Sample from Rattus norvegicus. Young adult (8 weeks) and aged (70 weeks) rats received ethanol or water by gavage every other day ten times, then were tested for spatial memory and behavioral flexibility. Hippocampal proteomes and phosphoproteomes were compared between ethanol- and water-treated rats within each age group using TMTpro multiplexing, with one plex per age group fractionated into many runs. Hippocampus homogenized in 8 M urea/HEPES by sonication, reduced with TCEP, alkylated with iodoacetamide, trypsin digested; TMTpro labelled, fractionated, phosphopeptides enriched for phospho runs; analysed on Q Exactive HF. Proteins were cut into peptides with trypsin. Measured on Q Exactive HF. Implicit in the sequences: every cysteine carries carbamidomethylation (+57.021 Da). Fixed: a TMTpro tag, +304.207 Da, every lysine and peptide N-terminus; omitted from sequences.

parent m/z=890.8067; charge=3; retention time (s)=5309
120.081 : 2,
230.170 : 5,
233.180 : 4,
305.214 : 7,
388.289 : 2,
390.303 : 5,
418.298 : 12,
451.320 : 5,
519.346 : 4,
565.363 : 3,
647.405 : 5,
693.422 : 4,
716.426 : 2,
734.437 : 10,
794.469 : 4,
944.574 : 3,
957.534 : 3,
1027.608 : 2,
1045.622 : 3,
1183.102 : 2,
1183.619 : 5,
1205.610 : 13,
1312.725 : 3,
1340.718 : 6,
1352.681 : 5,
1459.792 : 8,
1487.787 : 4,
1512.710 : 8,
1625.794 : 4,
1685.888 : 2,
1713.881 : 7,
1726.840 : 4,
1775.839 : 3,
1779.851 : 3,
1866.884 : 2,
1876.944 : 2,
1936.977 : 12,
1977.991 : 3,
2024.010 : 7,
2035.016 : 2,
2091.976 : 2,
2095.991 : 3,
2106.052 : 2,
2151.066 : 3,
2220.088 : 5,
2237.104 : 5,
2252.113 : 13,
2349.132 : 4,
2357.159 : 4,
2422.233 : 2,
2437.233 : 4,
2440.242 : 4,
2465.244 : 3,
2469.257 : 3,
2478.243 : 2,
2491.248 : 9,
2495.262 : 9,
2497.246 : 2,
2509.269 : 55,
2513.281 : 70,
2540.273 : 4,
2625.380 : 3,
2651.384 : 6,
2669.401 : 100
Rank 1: ITQSPLTICFPEYTGANK and a sodium ion in place of a proton (+21.982 Da), position not fixed by the fragments [0.90]
Neutral mass: 2669.398 Da
Peak annotations: {"451.320": "y1", "565.363": "y2", "693.422": "y4", "794.469": "y5", "957.534": "y6", "1205.610": "y8", "1352.681": "y9", "1512.710": "y10", "1625.794": "y11", "1726.840": "y12", "1936.977": "y14", "2024.010": "y15", "418.298": "b1", "519.346": "b2", "647.405": "b3", "734.437": "b4", "944.574": "b6", "1045.622": "b7", "1713.881": "b12", "1876.944": "b13", "1977.991": "b14", "2035.016": "b15", "2106.052": "b16", "2220.088": "b17", "716.426": "b4-H2O", "1027.608": "b7-H2O", "390.303": "a1", "1685.888": "a12", "120.081": "imm. F", "305.214": "whole tag"}